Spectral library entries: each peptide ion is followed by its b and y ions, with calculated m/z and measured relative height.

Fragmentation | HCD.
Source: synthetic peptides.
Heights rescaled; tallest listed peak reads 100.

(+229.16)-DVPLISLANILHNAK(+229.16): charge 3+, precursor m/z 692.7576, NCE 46
345.197: 51 <b1>
349.711: 10 <y4^2>
376.276: 30 <y1>
406.253: 2 <y5^2>
444.266: 70 <b2>
447.313: 37 <y2>
541.318: 15 <b3>
561.356: 58 <y3>
654.402: 100 <b4>
655.393: 22 <y10^2>
698.415: 26 <y4>
767.486: 29 <b5>
768.477: 10 <y12^2>
811.499: 11 <y5>
854.518: 37 <b6>
924.583: 1 <y6>
967.603: 6 <b7>
1038.640: 10 <b8>
1152.683: 7 <b9>

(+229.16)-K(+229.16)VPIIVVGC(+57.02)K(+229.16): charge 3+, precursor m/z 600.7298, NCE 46
294.218: 65 <b1^2>
343.752: 100 <b2^2>
376.276: 43 <y1>
392.278: 34 <b3^2>
448.820: 100 <b4^2>
505.362: 30 <b5^2>
536.306: 17 <y2>
554.897: 7 <b6^2>
587.428: 46 <b1>
593.328: 63 <y3>
686.497: 29 <b2>
692.396: 38 <y4>
783.549: 3 <b3>
791.465: 18 <y5>
896.633: 18 <b4>
904.549: 6 <y6>
1009.717: 7 <b5>
1114.686: 3 <y8>

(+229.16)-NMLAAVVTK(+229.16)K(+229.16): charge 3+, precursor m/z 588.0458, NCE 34
344.213: 68 <b1>
367.270: 25 <y2^2>
376.276: 100 <y1>
417.794: 46 <y3^2>
467.328: 84 <y4^2>
475.254: 74 <b2>
516.863: 44 <y5^2>
552.381: 60 <y6^2>
644.442: 91 <y8^2>
659.375: 50 <b4>
693.931: 41 <b9^2>
709.962: 88 <y9^2>
730.412: 71 <b5>
733.534: 19 <y2>
829.480: 53 <b6>
834.581: 46 <y3>
928.549: 17 <b7>
933.650: 32 <y4>
1103.755: 13 <y6>

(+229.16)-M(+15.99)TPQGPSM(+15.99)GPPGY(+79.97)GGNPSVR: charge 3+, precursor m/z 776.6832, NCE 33
175.119: 7 <y1>
274.187: 1 <y2>
361.219: 1 <y3>
377.206: 4 <b1>
458.272: 20 <y4>
478.253: 17 <b2>
542.235: 27 <y10^2>
572.315: 3 <y5>
590.761: 100 <y11^2>
619.272: 11 <y12^2>
629.337: 3 <y6>
686.358: 16 <y7>
692.789: 5 <y13^2>
703.365: 31 <b4>
760.386: 31 <b5>
784.832: 6 <y15^2>
813.343: 4 <y16^2>
925.898: 2 <y18^2>
929.388: 6 <y8>
944.471: 10 <b7>
986.409: 13 <y9>
1083.462: 50 <y10>
1091.506: 9 <b8>
1148.528: 19 <b9>
1180.515: 18 <y11>
1237.536: 16 <y12>
1384.572: 2 <y13>

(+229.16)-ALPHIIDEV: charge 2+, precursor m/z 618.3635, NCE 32
247.129: 1 <y2>
301.207: 3 <b1>
324.705: 100 <b4^2>
362.156: 2 <y3>
381.247: 41 <b5^2>
414.291: 18 <b2>
437.789: 8 <b6^2>
475.240: 1 <y4>
495.303: 32 <b7^2>
511.344: 8 <b3>
559.824: 14 <b8^2>
648.403: 22 <b4>
761.487: 5 <b5>

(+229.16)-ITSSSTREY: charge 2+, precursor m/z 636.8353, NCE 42
182.081: 64 <y1>
343.254: 65 <b1>
415.188: 16 <y7^2>
444.302: 47 <b2>
467.225: 13 <y3>
481.777: 36 <b7^2>
531.334: 37 <b3>
546.298: 14 <b8^2>
568.273: 11 <y4>
618.366: 81 <b4>
655.305: 17 <y5>
705.398: 63 <b5>
742.337: 25 <y6>
806.446: 37 <b6>
829.369: 33 <y7>
930.416: 100 <y8>

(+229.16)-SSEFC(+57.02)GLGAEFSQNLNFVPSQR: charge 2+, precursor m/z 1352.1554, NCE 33
175.119: 15 <y1>
317.202: 11 <b1>
390.210: 4 <y3>
404.234: 7 <b2>
487.262: 100 <y4>
533.277: 30 <b3>
586.331: 19 <y5>
680.345: 15 <b4>
733.399: 11 <y6>
840.376: 15 <b5>
847.442: 15 <y7>
897.397: 22 <b6>
960.526: 7 <y8>
1010.481: 22 <b7>
1067.503: 11 <b8>
1074.569: 11 <y9>
1138.540: 11 <b9>
1267.583: 15 <b10>
1289.660: 7 <y11>
1414.651: 7 <b11>
1436.728: 7 <y12>
1693.829: 7 <y15>

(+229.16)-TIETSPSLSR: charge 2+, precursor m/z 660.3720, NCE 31
175.119: 96 <y1>
331.218: 84 <b1>
444.302: 40 <b2>
559.320: 33 <y5>
573.345: 83 <b3>
646.352: 33 <y6>
674.392: 31 <b4>
747.400: 88 <y7>
761.424: 100 <b5>
876.442: 79 <y8>
945.509: 51 <b7>
989.526: 99 <y9>
1058.593: 40 <b8>
1145.625: 56 <b9>

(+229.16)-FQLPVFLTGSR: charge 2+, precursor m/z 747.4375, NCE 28
175.119: 27 <y1>
319.172: 6 <y3>
377.239: 76 <b1>
420.220: 11 <y4>
505.297: 65 <b2>
533.304: 8 <y5>
618.381: 100 <b3>
680.373: 7 <y6>
715.434: 3 <b4>
779.441: 4 <y7>
814.502: 19 <b5>
876.494: 74 <y8>
961.571: 15 <b6>
989.578: 17 <y9>
1074.655: 12 <b7>
1117.636: 25 <y10>
1175.703: 5 <b8>
1232.724: 3 <b9>
1319.756: 4 <b10>